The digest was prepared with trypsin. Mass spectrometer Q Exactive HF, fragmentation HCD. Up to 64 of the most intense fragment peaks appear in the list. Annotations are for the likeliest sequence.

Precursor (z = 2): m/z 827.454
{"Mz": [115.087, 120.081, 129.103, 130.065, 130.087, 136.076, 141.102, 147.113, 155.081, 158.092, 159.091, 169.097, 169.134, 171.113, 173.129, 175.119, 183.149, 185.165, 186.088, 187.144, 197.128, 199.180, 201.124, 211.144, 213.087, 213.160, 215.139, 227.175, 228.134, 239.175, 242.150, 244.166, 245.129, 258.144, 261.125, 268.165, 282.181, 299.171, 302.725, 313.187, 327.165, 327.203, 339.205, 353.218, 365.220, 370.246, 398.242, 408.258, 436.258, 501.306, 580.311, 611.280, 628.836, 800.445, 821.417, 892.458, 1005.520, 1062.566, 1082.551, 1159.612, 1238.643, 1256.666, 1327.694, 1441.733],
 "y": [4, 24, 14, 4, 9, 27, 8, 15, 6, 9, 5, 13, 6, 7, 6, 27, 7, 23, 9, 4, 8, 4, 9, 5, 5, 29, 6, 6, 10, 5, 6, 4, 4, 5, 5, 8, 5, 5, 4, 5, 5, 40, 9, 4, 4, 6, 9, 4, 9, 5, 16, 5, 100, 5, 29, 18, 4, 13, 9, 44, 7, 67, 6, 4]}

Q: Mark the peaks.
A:
mz,ion
175.119,y1
611.280,y5
821.417,y7
892.458,y8
1062.566,y10
1159.612,y11
580.311,y11^2
1256.666,y12
628.836,y12^2
1327.694,y13
1441.733,y14
213.160,b2
327.203,b3
398.242,b4
158.092,y1-17
185.165,a2
370.246,a4
141.102,internal AP-28
155.081,internal PG
169.097,internal AP
171.113,internal GL
173.129,internal IS-28
183.149,internal PI-28
186.088,internal NA
201.124,internal IS
211.144,internal PI
228.134,internal LN
242.150,internal GLA
268.165,internal PGL
282.181,internal LAP
299.171,internal LNA
339.205,internal PGLA
365.220,internal PPGL
436.258,internal PPGLA
120.081,F immonium

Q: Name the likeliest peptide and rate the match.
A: {"VLNAPPGLAPISFSDR": 0.99}